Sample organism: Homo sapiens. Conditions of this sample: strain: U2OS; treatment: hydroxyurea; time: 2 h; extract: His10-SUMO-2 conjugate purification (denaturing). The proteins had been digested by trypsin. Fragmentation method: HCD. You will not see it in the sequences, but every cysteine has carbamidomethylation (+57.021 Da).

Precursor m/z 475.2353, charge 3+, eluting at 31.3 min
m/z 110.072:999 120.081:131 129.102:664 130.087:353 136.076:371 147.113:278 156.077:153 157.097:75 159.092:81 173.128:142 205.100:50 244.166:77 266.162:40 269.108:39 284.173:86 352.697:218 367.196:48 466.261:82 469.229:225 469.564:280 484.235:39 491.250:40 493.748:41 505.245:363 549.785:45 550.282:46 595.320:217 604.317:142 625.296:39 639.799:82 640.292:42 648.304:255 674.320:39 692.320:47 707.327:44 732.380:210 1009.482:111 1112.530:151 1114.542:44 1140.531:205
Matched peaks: 147.113 (y(1) +K) | 284.173 (y(2) +H) | 692.320 (y(5) +YNM) | 549.785 (y(8) 2+ +IRH) | 595.320 (b(5)) | 732.380 (b(6) +H) | 1009.482 (b(8) +YN) | 505.245 (b(8) 2+) | 1140.531 (b(9) +M) | 129.102 (y(1)-H2O) | 130.087 (y(1)-NH3) | 266.162 (y(2)-H2O) | 1112.530 (a(9)) | 469.229 (precursor-H2O 3+) | 469.564 (precursor-NH3 3+) | 269.108 (internal MH) | 110.072 (imm H) | 136.076 (imm Y) | 550.282 (y(8) 2+ 13C)
Peptide candidates:
  (-17.03)-QDVIRHYNMHK | confident
PTMs: cyclisation to pyroglutamate on the N-terminus
Molecular formula: C62H94N20O17S
Calculated mass: 1422.6827 Da
Bonds covered: 6 of 10
From protein: Zinc finger protein castor homolog 1 (CASZ1, Q86V15)
Protein positions: 506-516
Precursor neutral mass: 1422.684 Da
Stretches of unproven order: Q1-V3, I4-R5, Y7-N8